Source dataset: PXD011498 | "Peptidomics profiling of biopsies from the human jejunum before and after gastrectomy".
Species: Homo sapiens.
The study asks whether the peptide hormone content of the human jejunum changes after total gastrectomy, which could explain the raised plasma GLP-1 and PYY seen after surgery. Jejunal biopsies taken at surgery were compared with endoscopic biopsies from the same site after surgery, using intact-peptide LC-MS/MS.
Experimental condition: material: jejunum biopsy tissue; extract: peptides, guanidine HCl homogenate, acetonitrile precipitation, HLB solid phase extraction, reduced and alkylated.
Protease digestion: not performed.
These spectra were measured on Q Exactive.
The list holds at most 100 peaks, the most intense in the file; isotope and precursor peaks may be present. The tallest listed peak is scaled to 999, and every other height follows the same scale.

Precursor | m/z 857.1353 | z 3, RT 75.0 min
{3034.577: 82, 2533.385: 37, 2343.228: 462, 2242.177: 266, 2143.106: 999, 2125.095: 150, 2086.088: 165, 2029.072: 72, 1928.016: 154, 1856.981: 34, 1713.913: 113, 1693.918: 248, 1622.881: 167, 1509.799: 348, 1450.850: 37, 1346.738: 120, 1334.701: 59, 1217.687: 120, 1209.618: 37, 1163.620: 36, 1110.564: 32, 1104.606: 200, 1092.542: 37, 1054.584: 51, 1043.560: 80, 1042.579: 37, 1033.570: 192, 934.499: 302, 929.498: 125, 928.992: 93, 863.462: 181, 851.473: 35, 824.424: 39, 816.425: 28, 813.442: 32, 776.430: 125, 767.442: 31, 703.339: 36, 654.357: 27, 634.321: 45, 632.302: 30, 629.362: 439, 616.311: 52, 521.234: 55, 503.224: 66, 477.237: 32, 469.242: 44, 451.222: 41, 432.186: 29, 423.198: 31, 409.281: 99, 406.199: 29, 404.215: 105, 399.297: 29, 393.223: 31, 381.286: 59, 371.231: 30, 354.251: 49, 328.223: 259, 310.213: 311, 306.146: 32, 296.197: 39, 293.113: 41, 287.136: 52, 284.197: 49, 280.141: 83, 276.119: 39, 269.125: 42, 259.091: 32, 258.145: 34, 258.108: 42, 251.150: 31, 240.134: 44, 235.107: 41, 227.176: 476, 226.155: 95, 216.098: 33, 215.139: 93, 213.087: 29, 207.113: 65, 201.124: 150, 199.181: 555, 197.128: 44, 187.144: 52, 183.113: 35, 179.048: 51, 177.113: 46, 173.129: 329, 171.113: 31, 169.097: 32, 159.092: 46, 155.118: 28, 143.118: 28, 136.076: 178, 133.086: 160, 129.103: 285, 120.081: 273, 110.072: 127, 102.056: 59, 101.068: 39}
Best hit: ILTVGGTAYAIYELAVASFPKKQE
Match probability: 0.99
Molecular formula: C120H189N27O35 | Precursor error: +0.1 ppm | Intensity explained: 79% | Bond coverage: 20 of 23 | Protein match: Cytochrome c oxidase subunit 7A2, mitochondrial (COX7A2, P14406) | Order not fixed by the main ion series: P20-K21, Q23-E24
Annotation: y2 (276.119), y3 (404.215), y5 (629.362), y6 (776.430), y7 (863.462), y8 (934.499), y9 (1033.570), y10 (1104.606), y11 (1217.687), y12 (1346.738), y13 (1509.799), y14 (1622.881), y15 (1693.918), y16 (1856.981), y16²⁺ (928.992), y17 (1928.016), y18 (2029.072), y19 (2086.088), y20 (2143.106), y21 (2242.177), y22 (2343.228), b2 (227.176), b3 (328.223), y2-H2O (258.108), y2-NH3 (259.091), y4-NH3²⁺ (258.145), y20-H2O (2125.095), b3-H2O (310.213), b4-H2O (409.281), b13-H2O (1334.701), a2 (199.181), internal-AV-CO (143.118), internal-AV (171.113), internal-TV-CO (173.129), internal-TV-H2O (183.113), internal-LT-CO (187.144), internal-LT-H2O (197.128), internal-TV (201.124), internal-AY-CO (207.113), internal-LT (215.139), internal-GGT (216.098), internal-PK (226.155), internal-AY (235.107), internal-LAV (284.197), internal-GGTA (287.136), internal-YE (293.113), internal-AYA (306.146), internal-PKK (354.251), internal-LTVG (371.231), internal-IYE (406.199), internal-AIYE (477.237), Imm-E (102.056), Imm-F (120.081), Imm-Y (136.076), y16²⁺ 13C (929.498)